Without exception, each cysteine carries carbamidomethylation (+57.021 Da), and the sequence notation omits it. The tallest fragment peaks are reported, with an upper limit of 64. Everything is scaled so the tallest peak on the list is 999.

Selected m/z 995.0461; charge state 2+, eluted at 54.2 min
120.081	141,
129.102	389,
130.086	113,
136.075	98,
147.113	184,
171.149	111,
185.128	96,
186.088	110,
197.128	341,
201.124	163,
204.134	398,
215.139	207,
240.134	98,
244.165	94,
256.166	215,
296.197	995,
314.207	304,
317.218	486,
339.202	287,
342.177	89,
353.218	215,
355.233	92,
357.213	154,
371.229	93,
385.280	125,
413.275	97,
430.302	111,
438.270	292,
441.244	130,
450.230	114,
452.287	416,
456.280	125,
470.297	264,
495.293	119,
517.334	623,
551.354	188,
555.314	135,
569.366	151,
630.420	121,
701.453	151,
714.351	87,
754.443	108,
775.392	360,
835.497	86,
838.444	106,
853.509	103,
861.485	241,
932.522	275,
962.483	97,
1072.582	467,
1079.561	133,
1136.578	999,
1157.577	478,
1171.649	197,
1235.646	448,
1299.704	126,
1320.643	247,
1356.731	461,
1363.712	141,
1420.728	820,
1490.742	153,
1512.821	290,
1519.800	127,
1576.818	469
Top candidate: ITVVGVGQVGM[Oxidation]ACAISILGK
Estimated confidence: 0.99
Mods: oxidation on M11
Molecular formula: C86H153N23O26S2
Monoisotopic mass: 1988.0799 Da
Mass error: -1.1 ppm
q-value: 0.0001
From protein: L-lactate dehydrogenase B chain (LDHB, P07195)
Peak labels:
129.102,y(1)-H2O
130.086,y(1)-NH3
147.113,y(1)
186.088,internal GQ
197.128,b(2)-H2O
201.124,internal TV
204.134,y(2)
215.139,b(2)
296.197,b(3)-H2O
314.207,b(3)
317.218,y(3)
342.177,internal GVGQ
355.233,internal VVGV
357.213,internal TVVG
371.229,internal SILG
385.280,a(4)
413.275,b(4)
430.302,y(4)
452.287,b(5)-H2O
470.297,b(5)
517.334,y(5)
551.354,b(6)-H2O
569.366,b(6)
630.420,y(6)
701.453,y(7)
754.443,b(8)
835.497,b(9)-H2O
838.444,y(17)²⁺
853.509,b(9)
861.485,y(8)
932.522,y(9)
1072.582,y(11)-CH4SO
1079.561,y(10)
1136.578,y(11)
1171.649,y(12)-CH4SO
1235.646,y(12)
1299.704,y(13)-CH4SO
1356.731,y(14)-CH4SO
1363.712,y(13)
1420.728,y(14)
1512.821,y(16)-CH4SO
1519.800,y(15)
1576.818,y(16)
Probably mixed in: AIAELGIYPAVDPLDSTSR/2 at m/z 994.52, with b(2) 185.128, b(3) 256.166, y(4) 450.230, b(6) 555.314, y(7) 775.392, y(11) 1157.577, y(12) 1320.643, y(14) 1490.742

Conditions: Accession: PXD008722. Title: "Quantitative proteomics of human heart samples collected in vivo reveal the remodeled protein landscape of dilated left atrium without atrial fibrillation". Sample: Homo sapiens. Recorded for this sample: material: right atrium biopsy; clinical group: mitral valve regurgitation; fraction: 8. The proteins underwent trypsin digestion. These are HCD spectra acquired on Q Exactive.